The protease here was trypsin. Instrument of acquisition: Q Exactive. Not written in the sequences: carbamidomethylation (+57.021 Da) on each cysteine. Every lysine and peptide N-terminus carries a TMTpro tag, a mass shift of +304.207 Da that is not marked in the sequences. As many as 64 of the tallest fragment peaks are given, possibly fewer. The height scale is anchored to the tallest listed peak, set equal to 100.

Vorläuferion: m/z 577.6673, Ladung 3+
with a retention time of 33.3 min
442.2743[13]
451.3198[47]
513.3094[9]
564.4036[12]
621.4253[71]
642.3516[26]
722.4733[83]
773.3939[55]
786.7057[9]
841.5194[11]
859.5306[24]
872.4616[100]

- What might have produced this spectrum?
  HAEMVHTGLK
Probability: 99%

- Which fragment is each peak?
  y(1) (451.3198); y(2) (564.4036); y(3) (621.4253); y(4) (722.4733); y(5) (859.5306); b(1) (442.2743); b(2) (513.3094); b(3) (642.3516); b(4) (773.3939); b(5) (872.4616); y(5)-H2O (841.5194)

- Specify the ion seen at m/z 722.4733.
  It is y(4) at m/z 722.4733: the last 4 residues (TGLK), charge 1+.

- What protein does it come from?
  Adenylyl cyclase-associated protein 1 (CAP1, Q01518), residues 72 to 81.

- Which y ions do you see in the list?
  y1, y2, y3, y4 and y5.

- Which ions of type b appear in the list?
  b1, b2, b3, b4 and b5.